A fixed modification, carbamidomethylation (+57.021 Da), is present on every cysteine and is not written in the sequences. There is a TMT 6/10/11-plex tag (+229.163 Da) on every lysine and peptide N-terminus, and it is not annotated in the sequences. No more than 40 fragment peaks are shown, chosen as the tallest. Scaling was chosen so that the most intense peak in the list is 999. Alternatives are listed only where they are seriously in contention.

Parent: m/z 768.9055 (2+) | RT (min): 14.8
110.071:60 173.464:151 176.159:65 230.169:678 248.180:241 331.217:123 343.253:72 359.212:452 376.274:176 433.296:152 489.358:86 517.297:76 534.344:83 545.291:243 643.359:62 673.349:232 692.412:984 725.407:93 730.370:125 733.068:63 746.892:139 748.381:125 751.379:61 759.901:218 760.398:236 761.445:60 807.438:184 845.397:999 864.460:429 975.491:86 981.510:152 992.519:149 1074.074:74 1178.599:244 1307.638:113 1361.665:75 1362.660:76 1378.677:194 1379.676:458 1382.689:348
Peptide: EWQGN(deam)GTTGK
Estimated probability: 0.99
Close rivals: none
Mods: deamidation on N5; Mass error: -1.4 ppm; Matched intensity: 68%; Protein's organism: Chaetomium thermophilum
Peaks accounted for: 230.169 -> intact tag; 331.217 -> a1; 359.212 -> b1; 376.274 -> y1; 433.296 -> y2; 517.297 -> a2; 534.344 -> y3; 545.291 -> b2; 673.349 -> b3; 692.412 -> y5; 730.370 -> b4; 759.901 -> prec-H2O++; 760.398 -> prec-NH3++; 807.438 -> y6; 845.397 -> b5; 864.460 -> y7; 975.491 -> y8-NH3; 992.519 -> y8; 1178.599 -> y9

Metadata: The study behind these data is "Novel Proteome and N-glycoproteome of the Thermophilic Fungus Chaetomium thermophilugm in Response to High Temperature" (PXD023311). The analysed material came from Thermochaetoides thermophila. The sample: strain: CGMCC 3.17990; material: mycelium; medium: CCM medium; time: 3 days growth; temperature: 30, 50 and 55 °C mixed in one TMT set; fraction: 9. Protein digestion was performed with trypsin. Instrument: Q Exactive Plus (fragmentation by HCD).